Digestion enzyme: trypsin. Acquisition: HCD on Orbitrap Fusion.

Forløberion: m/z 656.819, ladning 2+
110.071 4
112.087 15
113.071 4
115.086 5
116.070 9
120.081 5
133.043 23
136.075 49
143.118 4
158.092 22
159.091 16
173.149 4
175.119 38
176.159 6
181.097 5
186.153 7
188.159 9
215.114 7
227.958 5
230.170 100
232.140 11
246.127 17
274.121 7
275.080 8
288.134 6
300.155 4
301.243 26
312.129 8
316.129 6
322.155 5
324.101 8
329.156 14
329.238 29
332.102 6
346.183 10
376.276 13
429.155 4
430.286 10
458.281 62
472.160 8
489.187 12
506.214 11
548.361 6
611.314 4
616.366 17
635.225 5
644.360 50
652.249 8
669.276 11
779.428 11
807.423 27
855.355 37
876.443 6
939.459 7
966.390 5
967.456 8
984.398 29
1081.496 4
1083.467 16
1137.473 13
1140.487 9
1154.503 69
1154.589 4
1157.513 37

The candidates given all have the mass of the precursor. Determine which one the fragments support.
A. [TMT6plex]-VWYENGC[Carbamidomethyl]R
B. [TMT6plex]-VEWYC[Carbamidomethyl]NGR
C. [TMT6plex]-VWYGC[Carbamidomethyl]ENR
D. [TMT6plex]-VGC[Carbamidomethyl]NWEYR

B fits best.

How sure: confident, 99%
Peak annotations: 175.119: y1 | 232.140: y2 | 346.183: y3 | 506.214: y4 | 669.276: y5 | 855.355: y6 | 984.398: y7 | 329.238: b1 | 458.281: b2 | 644.360: b3 | 807.423: b4 | 967.456: b5 | 1081.496: b6 | 158.092: y1-NH3 | 215.114: y2-NH3 | 329.156: y3-NH3 | 489.187: y4-NH3 | 652.249: y5-NH3 | 966.390: y7-H2O | 301.243: a1 | 430.286: a2 | 616.366: a3 | 779.428: a4 | 939.459: a5 | 275.080: int C[Carbamidomethyl]N | 288.134: int EW-CO | 316.129: int EW | 324.101: int YC[Carbamidomethyl] | 332.102: int C[Carbamidomethyl]NG | 112.087: R-NH3 immonium | 133.043: C(cam) immonium | 136.075: Y immonium | 159.091: W immonium | 230.170: tag ion